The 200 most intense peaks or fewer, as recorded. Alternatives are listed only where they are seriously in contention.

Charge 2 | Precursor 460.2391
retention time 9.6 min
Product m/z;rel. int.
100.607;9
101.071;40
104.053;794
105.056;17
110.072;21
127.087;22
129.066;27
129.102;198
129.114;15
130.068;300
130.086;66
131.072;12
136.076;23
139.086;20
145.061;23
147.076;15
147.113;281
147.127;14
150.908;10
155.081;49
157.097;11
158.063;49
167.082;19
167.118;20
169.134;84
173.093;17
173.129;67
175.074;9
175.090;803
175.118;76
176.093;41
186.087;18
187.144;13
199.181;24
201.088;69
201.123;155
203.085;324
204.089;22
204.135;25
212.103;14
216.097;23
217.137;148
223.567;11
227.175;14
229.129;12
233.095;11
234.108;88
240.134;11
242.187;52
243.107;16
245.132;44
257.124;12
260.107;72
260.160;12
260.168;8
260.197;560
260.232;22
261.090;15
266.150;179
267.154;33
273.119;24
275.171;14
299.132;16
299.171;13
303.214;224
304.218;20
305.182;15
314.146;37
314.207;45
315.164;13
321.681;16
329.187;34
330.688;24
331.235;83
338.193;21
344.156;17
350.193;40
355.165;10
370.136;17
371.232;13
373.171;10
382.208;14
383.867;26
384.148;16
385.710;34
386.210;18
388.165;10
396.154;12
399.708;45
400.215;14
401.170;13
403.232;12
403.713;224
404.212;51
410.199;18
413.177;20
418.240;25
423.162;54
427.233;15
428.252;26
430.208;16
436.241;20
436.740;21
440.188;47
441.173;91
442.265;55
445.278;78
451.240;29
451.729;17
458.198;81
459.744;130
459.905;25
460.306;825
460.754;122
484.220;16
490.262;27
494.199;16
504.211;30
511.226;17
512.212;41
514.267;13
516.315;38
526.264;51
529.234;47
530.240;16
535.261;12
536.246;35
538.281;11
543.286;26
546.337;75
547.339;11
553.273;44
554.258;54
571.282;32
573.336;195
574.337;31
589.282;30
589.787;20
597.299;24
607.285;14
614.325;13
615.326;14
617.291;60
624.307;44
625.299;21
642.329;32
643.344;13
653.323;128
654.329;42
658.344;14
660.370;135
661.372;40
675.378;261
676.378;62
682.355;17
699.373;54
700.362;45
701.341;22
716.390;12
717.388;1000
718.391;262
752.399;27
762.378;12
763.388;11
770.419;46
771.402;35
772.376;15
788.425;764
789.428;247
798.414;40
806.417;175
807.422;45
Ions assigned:
y1 +K	147.113
y2 +L	260.197
y3 +A	331.235
y4 +N	445.278
y5 +A	516.315
y6 +G	573.336
y7 +S	660.370
y7²⁺	330.688
y8 +G	717.388
y9 +A	788.425
b2 +MA	203.085
b3 +G	260.107
y1-H2O	129.102
y1-NH3	130.086
y2-H2O	242.187
y3-NH3	314.207
y4-NH3	428.252
y7-NH3	643.344
y7-H2O²⁺	321.681
y8-H2O	699.373
y8-NH3	700.362
y8-H2O²⁺	350.193
y9-H2O	770.419
y9-NH3	771.402
y9-H2O²⁺	385.710
a2	175.090
prec-NH3²⁺	451.729
int(AG-CO)	101.071
int(AG)	129.066
int(GS)	145.061
int(AN)	186.087
int(AGS)	216.097
int(GAN)	243.107
int(ANA)	257.124
int(AGSG)	273.119
int(NAL)	299.171
int(GANA)	314.146
imm M	104.053
imm M 13C	105.056
a2 13C	176.093
b2 13C	204.089
y9-H2O²⁺ 13C	386.210
y6 13C	574.337
y7 13C	661.372
y8 13C	718.391
y9 13C	789.428
Putative peptide: MAGSGANALK
Conf.: 99%
Formula: C37H66N12O13S | Monoisotopic mass: 918.4593 Da | Matched intensity: 53% | Bonds covered: 9 of 9 | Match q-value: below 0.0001 | Protein match: oligopeptidase A (Amuc_2167, B2UPU6) | Residues: 288-297 | Organism: Akkermansia muciniphila | Measured neutral mass: 918.464 Da

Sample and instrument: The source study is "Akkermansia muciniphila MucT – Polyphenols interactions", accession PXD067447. Source organism: Akkermansia muciniphila ATCC BAA-835. Sample details: strain: MucT (ATCC BAA-835); material: cells; medium: basal medium; treatment: vehicle control; time: 12 h. Digestion enzyme: trypsin. MS instrument: Orbitrap Exploris 480 | fragmentation: HCD.